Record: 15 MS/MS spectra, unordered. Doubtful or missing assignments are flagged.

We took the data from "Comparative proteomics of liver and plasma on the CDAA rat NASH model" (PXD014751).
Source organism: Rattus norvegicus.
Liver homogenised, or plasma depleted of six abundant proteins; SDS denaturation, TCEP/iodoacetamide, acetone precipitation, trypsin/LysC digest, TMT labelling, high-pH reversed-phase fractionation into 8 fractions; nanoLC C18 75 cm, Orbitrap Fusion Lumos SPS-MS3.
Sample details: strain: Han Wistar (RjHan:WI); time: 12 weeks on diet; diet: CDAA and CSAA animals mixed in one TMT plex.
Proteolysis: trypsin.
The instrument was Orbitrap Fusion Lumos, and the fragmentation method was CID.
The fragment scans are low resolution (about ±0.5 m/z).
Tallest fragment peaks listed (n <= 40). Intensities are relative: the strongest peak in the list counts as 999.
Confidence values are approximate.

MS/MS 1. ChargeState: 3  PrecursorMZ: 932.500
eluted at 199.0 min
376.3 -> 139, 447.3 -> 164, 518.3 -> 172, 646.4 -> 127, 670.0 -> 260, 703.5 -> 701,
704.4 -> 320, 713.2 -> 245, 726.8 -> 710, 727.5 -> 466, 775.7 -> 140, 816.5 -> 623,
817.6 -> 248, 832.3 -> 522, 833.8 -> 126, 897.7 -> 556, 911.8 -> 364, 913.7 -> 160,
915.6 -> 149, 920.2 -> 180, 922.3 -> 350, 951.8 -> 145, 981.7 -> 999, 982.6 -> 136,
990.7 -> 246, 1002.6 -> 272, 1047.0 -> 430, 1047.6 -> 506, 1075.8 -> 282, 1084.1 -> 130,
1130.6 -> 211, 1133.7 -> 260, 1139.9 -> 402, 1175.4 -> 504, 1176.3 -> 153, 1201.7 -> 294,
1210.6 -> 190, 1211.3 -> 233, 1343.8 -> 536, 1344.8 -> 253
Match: (+229.16)-LGAELC(+57.02)QEAHNPIMSVLGQAAK(+229.16) (prob. 99%)
Cleavages seen: 14 of 21; Observed mass: 2794.478 Da
Assignments:
y1 376.3
y2 447.3
y3 518.3
y4 646.4
b10^2+ 670.0
y5 703.5
y5 M+1 704.4
b11^2+ 726.8
b12^2+ 775.7
y6 816.5
y6 M+1 817.6
b13^2+ 832.3
y14^2+ 833.8
b14^2+ 897.7
y7 915.6
b16-H2O^2+ 981.7
b16^2+ 990.7
y8 1002.6
b17^2+ 1047.0
b18^2+ 1075.8
b8 1130.6
y9 1133.7
b19^2+ 1139.9
b20^2+ 1175.4
b9 1201.7
b21^2+ 1210.6
y11 1343.8
y11 M+1 1344.8

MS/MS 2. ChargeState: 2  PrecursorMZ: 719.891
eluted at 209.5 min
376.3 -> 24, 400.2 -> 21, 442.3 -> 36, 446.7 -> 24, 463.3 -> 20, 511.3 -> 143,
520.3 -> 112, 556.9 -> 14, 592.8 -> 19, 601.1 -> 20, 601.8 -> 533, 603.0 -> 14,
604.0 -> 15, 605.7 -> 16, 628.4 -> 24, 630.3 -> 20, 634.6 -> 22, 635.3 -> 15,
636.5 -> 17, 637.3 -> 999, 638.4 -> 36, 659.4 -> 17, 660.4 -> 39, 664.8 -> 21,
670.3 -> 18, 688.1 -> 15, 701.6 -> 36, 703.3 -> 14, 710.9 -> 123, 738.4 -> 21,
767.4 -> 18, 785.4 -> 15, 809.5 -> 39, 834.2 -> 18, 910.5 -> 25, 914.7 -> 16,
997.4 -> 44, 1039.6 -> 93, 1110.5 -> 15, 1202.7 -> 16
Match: (+229.16)-VLPAQATEYAF (prob. 99%)
Cleavages seen: 6 of 10; Observed mass: 1437.767 Da
Assignments:
y3 400.2
b2 442.3
y4-H2O or a3 511.3
y5 630.3
prec-H2O^2+ 710.9
b5 738.4
b6 809.5
b7 910.5
y9 997.4
b8 1039.6
b9 1202.7

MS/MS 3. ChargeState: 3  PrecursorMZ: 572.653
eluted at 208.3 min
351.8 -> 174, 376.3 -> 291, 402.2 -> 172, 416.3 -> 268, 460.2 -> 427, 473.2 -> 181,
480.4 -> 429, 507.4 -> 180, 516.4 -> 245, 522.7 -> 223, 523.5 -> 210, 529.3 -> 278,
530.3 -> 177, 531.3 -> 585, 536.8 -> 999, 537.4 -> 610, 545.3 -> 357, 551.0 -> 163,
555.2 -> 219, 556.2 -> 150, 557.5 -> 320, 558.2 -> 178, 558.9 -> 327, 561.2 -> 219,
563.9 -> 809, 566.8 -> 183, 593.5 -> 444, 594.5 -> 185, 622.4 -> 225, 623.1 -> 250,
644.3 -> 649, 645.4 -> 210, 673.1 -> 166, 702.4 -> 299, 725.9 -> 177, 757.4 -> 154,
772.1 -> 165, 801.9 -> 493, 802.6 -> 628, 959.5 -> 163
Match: (+229.16)-SANTVEQILENLR (prob. 99%)
Cleavages seen: 7 of 12; Observed mass: 1714.937 Da
Assignments:
y3 402.2
b6^2+ 416.3
b7^2+ 480.4
y4 531.3
b8^2+ 536.8
y9^2+ 557.5
prec-H2O^3+ 566.8
b9^2+ 593.5
y5 644.3
y5 M+1 645.4
b5 702.4
y6 757.4
b7 959.5

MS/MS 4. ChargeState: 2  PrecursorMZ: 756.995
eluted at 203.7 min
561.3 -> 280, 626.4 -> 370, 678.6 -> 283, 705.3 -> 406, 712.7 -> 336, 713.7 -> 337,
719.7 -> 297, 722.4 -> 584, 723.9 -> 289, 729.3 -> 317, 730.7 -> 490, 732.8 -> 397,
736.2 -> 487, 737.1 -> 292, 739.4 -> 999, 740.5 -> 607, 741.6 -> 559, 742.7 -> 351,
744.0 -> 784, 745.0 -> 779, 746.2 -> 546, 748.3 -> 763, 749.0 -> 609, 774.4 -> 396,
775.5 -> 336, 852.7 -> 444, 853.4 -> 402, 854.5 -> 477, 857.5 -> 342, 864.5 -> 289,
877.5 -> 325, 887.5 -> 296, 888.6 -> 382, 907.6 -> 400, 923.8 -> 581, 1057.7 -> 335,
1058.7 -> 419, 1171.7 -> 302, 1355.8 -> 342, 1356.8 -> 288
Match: (+229.16)-LLGLLNVQGK(+229.16) (prob. 98%)
Cleavages seen: 5 of 9; Observed mass: 1511.975 Da
Assignments:
y3 561.3
b4 626.4
b5 739.4
b5 M+1 740.5
prec-H2O^2+ 748.3
y5 774.4
b6 853.4
y6 887.5
y8 1057.7

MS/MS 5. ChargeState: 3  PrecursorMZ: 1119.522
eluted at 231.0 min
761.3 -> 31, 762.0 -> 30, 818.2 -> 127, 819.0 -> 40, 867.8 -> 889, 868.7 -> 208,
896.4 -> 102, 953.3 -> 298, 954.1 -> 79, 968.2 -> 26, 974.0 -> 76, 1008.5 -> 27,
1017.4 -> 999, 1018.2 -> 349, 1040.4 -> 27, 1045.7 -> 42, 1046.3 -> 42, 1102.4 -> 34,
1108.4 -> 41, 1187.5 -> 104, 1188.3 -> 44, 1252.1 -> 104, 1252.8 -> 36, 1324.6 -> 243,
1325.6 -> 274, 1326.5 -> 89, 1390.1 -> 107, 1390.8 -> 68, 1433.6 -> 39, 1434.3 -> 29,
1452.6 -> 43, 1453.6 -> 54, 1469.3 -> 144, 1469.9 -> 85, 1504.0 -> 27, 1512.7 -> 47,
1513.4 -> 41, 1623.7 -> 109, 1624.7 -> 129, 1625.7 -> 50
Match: (+229.16)-LPSC(+57.02)NLEIIDHIVGNQPDQEM(+15.99)ESASEW (prob. 90%)
Cleavages seen: 9 of 26; Observed mass: 3355.544 Da
Assignments:
b12^2+ 818.2
b13^2+ 867.8
b14^2+ 896.4
b15^2+ 953.3
b16^2+ 1017.4
b19^2+ 1187.5
b20^2+ 1252.1
b9-NH3 1252.8
y11 1324.6
b21^2+ 1325.6
b22^2+ 1390.1
y12 1452.6
y14 1623.7
y14 M+1 1624.7

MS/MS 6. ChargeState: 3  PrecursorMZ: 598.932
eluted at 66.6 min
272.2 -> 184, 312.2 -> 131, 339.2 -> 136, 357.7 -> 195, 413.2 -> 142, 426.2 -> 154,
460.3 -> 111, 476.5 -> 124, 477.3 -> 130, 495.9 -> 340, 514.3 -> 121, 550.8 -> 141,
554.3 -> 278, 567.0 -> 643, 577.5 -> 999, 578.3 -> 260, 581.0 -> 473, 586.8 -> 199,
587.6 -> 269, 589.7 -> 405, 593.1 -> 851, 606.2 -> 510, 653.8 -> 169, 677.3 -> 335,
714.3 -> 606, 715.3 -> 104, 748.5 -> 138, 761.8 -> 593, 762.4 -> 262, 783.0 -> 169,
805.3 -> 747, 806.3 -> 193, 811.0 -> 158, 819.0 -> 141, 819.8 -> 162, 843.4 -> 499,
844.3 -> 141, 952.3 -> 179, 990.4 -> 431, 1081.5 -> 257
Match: (+229.16)-C(+57.02)SEAQFEC(+57.02)QNHR (prob. 99%)
Cleavages seen: 9 of 11; Observed mass: 1793.774 Da
Assignments:
y2 312.2
b4^2+ 339.2
y5^2+ 357.7
y6-H2O^2+ 413.2
y3 426.2
y7^2+ 495.9
y8-H2O^2+ 550.8
y4 554.3
prec-H2O^3+ 593.1
b3 606.2
b4 677.3
y5 714.3
y5 M+1 715.3
b5 805.3
b5 M+1 806.3
b11^2+ 811.0
y6 843.4
y6 M+1 844.3
b6 952.3
y7 990.4
b7 1081.5

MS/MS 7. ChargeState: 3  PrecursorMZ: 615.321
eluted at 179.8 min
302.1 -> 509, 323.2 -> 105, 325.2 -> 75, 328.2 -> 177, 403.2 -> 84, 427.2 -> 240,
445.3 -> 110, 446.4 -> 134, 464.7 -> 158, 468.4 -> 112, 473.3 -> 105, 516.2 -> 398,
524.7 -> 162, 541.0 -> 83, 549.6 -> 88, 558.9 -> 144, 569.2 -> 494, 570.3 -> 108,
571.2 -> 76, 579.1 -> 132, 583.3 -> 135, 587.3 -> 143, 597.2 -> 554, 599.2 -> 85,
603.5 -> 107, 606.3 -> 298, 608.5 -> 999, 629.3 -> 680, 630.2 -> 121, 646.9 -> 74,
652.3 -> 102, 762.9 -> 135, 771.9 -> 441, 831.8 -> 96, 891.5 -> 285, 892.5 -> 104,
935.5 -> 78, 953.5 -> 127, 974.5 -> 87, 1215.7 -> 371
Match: (+229.16)-NPQPPQPQVPETPW (prob. 90%)
Cleavages seen: 6 of 13; Observed mass: 1842.941 Da
Assignments:
y2 302.1
y3 403.2
b6^2+ 446.4
b8^2+ 558.9
b3 569.2
b3 M+1 570.3
b9-H2O^2+ 599.2
b9^2+ 608.5
y5 629.3
y5 M+1 630.2
b12-H2O^2+ 762.9
b12^2+ 771.9
b6 891.5
b6 M+1 892.5
y8-H2O 935.5
y8 953.5
b9 1215.7

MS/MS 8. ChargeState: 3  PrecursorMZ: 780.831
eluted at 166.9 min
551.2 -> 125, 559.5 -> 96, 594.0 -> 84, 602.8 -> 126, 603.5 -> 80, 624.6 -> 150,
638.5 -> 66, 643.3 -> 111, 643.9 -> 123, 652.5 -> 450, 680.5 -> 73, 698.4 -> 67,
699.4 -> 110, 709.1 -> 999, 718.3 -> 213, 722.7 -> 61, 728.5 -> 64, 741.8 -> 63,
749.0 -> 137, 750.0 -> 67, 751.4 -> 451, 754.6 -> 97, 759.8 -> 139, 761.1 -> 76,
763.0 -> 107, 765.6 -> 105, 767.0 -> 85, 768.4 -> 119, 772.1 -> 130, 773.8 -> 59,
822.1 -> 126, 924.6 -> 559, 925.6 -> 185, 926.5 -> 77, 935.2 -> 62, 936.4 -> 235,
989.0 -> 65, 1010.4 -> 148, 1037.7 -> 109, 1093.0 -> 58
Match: (+229.16)-GK(+229.16)GTTITSVLPK(+229.16)PALVA (prob. 80%)
Observed mass: 2339.471 Da
Assignments:
b7^2+ 559.5
b8-H2O^2+ 594.0
b8^2+ 602.8
b12^3+ 624.6
b9^2+ 652.5
b10^2+ 709.1
b15^3+ 718.3
b16^3+ 751.4
y13-H2O^2+ 761.1
y7 924.6
y7 M+1 925.6
b12^2+ 936.4
y8 1037.7

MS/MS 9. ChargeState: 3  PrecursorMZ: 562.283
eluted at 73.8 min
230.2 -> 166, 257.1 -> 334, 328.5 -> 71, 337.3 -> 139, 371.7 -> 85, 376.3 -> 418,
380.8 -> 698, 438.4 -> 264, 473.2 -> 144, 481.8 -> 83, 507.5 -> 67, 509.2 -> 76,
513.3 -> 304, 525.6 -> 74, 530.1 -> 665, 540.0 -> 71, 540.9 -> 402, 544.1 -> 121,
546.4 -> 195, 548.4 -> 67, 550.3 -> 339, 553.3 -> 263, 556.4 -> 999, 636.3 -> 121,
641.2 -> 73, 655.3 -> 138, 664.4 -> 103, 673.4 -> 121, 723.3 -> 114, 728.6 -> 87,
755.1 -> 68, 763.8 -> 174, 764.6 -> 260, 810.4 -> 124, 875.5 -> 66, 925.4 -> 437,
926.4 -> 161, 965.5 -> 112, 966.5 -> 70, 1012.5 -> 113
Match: (+229.16)-SGVYSSN(+0.98)SC(+57.02)HK(+229.16) (prob. 99%)
Cleavages seen: 7 of 10; Observed mass: 1683.827 Da
Assignments:
y2^2+ 257.1
y3^2+ 337.3
y1 376.3
y4^2+ 380.8
y5^2+ 438.4
y6^2+ 481.8
y2 513.3
y7^2+ 525.6
prec-H2O^3+ 556.4
b4 636.3
b10^2+ or y3-H2O 655.3
y3 673.4
b5 723.3
b6 810.4
y5 875.5
b7 925.4
b7 M+1 926.4
b8 1012.5

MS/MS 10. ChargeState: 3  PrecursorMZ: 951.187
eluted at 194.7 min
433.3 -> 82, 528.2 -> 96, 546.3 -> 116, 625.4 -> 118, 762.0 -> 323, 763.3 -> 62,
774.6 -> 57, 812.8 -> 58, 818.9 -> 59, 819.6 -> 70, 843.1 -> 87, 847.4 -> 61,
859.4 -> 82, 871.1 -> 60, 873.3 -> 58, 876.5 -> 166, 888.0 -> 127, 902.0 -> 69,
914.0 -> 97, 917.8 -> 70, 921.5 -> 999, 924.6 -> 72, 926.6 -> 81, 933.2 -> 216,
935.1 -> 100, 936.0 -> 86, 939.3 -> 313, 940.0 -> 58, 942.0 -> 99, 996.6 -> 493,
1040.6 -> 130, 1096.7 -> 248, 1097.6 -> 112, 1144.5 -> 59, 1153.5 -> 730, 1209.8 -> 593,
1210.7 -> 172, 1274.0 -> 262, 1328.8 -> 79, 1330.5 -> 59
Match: (+229.16)-GGK(+229.16)YAVGSAC(+57.02)IGGGQGISLIIQNTA as its M+1 isotope (prob. 99%)
Cleavages seen: 8 of 24; Observed mass: 2850.539 Da (M+1 peak)
Assignments:
y4 433.3
y5-H2O 528.2
y5 546.3
b9^2+ 625.4
b11^2+ 762.0
b13^2+ 818.9
y8 859.4
b16^2+ 940.0
b17^2+ 996.6
b19^2+ 1096.7
b20^2+ 1153.5
b21^2+ 1209.8
y14 1328.8

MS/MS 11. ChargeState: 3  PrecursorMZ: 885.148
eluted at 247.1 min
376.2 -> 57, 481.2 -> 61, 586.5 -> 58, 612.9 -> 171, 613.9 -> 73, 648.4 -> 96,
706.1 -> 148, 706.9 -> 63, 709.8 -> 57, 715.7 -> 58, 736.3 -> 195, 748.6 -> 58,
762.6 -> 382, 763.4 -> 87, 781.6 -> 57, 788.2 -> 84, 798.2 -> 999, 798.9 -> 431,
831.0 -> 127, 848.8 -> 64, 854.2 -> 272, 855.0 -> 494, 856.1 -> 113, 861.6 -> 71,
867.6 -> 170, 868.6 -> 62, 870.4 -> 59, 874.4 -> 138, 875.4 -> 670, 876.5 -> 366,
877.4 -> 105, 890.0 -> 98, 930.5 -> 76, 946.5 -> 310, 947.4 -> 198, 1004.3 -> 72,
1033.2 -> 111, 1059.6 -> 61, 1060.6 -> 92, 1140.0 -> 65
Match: (+229.16)-LAASASAEFFADIALAPMEAAK(+229.16) (prob. 90%)
Cleavages seen: 10 of 21; Observed mass: 2652.422 Da
Assignments:
y1 376.2
b10^2+ 612.9
b11^2+ 648.4
b12^2+ 706.1
y12^2+ 715.7
b13^2+ 762.6
b14^2+ 798.2
y6 875.4
y6 M+1 876.5
b16^2+ 890.0
b8 930.5
y7 946.5
y7 M+1 947.4
b18^2+ 1004.3

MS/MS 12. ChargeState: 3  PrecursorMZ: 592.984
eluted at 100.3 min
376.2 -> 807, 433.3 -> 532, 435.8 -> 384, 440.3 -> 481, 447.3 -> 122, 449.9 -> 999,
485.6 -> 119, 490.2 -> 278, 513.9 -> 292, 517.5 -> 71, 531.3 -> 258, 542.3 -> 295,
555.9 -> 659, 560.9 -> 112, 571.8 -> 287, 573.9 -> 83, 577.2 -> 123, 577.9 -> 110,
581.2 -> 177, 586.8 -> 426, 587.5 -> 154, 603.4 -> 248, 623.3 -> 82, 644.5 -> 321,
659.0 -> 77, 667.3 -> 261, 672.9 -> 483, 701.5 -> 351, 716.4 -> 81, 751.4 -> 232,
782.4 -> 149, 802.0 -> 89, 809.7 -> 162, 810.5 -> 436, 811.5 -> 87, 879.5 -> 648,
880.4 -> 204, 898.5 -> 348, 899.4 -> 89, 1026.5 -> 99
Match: (+229.16)-GAHGAQFPDAYGK(+229.16) (prob. 99%)
Cleavages seen: 7 of 12; Observed mass: 1775.930 Da
Assignments:
y1 376.2
y2 433.3
y6^2+ 440.3
b7^2+ 449.9
y7^2+ 513.9
b9^2+ 555.9
y8^2+ 577.9
b5 623.3
y4 667.3
b11^2+ 672.9
b12^2+ 701.5
b6 751.4
y5 782.4
y6 879.5
y6 M+1 880.4
b7 898.5
b7 M+1 899.4
y7 1026.5

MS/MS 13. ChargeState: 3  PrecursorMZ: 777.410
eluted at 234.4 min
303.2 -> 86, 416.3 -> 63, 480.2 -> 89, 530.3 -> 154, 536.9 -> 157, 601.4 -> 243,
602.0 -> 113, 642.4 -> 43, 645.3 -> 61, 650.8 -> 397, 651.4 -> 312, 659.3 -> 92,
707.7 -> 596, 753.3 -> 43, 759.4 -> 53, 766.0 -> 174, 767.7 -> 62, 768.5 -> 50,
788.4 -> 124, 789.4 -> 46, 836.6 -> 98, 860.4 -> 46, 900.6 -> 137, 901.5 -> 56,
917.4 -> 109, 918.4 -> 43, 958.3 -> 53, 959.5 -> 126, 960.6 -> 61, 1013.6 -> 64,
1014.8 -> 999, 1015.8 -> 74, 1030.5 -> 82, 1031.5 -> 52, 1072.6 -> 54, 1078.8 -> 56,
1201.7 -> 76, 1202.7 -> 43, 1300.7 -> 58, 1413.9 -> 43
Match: (+229.16)-AC(+57.02)AIGSAVLEVIEEENLQR (prob. 99%)
Cleavages seen: 14 of 18; Observed mass: 2329.208 Da
Assignments:
y2 303.2
y3 416.3
b8^2+ 480.2
y4 530.3
b9^2+ 536.9
b10^2+ 601.4
b4 645.3
b11^2+ 650.8
y5 659.3
b12^2+ 707.7
y6 788.4
b6 789.4
b14^2+ 836.6
b7 860.4
y7 917.4
y7 M+1 918.4
b16^2+ 958.3
b8 959.5
b8 M+1 960.6
y8-NH3 1013.6
b17^2+ 1014.8
y8 1030.5
y8 M+1 1031.5
b9 1072.6
b18^2+ 1078.8
b10 1201.7
b10 M+1 1202.7
b11 1300.7
b12 1413.9

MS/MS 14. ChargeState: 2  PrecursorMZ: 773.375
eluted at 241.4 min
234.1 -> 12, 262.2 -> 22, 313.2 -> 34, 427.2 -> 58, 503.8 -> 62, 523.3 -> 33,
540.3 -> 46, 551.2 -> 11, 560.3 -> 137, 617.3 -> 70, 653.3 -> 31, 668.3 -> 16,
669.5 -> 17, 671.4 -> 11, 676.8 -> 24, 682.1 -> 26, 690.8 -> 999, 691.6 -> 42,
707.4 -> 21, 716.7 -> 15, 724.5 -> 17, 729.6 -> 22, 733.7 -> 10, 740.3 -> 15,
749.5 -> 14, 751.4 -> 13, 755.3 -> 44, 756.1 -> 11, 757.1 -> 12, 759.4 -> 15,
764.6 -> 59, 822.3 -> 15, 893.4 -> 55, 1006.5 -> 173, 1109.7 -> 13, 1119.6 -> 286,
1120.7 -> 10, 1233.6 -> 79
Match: (+229.16)-SC(+57.02)ETDALINFF (prob. 99%)
Cleavages seen: 5 of 10; Observed mass: 1544.735 Da
Assignments:
y2 313.2
y3 427.2
y4-NH3 523.3
y4 540.3
y5 653.3
prec-H2O^2+ 764.6
b5 822.3
b6 893.4
b7 1006.5
b8 1119.6
b8 M+1 1120.7
b9 1233.6

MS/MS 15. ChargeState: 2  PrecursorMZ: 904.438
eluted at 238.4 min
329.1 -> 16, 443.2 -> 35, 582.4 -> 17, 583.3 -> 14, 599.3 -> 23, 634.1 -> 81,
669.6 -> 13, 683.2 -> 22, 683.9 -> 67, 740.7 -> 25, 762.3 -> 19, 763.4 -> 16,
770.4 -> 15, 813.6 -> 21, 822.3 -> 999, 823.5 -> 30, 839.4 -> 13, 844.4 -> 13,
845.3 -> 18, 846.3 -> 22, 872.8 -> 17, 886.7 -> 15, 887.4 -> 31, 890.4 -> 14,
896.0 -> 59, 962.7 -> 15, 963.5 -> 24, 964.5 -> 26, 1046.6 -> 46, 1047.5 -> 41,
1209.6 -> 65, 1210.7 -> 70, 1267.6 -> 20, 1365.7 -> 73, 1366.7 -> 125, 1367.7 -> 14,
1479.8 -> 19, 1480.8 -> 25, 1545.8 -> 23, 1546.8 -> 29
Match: (+229.16)-IAQDLEM(+15.99)YGVNYF (prob. 75%)
Observed mass: 1806.861 Da
Assignments:
y3 443.2
y5 599.3
b7 1046.6
b8 1209.6
b10 1365.7
b11 1479.8